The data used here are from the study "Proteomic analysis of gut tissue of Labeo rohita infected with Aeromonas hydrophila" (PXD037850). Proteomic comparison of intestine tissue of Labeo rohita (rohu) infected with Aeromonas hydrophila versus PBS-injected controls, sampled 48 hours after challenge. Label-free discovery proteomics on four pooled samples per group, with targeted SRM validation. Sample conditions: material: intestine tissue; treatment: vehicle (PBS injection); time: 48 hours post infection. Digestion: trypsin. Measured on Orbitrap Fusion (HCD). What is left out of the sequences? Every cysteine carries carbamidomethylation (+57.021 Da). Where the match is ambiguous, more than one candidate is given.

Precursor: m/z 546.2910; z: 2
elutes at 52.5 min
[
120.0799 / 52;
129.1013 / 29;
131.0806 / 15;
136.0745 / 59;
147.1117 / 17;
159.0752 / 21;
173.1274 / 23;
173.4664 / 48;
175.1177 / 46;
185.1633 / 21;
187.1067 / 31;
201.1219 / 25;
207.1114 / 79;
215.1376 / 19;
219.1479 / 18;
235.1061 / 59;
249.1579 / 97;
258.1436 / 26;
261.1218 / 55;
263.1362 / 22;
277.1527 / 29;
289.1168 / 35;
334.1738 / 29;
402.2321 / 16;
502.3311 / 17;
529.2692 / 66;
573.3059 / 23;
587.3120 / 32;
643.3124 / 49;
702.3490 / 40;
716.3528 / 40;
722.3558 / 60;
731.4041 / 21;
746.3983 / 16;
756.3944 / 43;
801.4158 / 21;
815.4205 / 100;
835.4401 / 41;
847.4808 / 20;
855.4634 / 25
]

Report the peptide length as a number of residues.
Its length is 9 residues.

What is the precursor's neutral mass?
Computed: 1090.567 Da. Method: (m/z − 1.00728) × 2.

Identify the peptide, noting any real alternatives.
1) YIVESLPDR - 99%

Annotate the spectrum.
imm(Y) 136.0745; y1 175.1177; a2 249.1579; b2 277.1527; y5 587.3120; y6 716.3528; y7 815.4205
Probably co-isolated: SFVLNPAEGR, charge 2, m/z 545.29; its peaks: b2 235.1061; b3 334.1738; y5 529.2692; y6 643.3124; y7 756.3944; y8 855.4634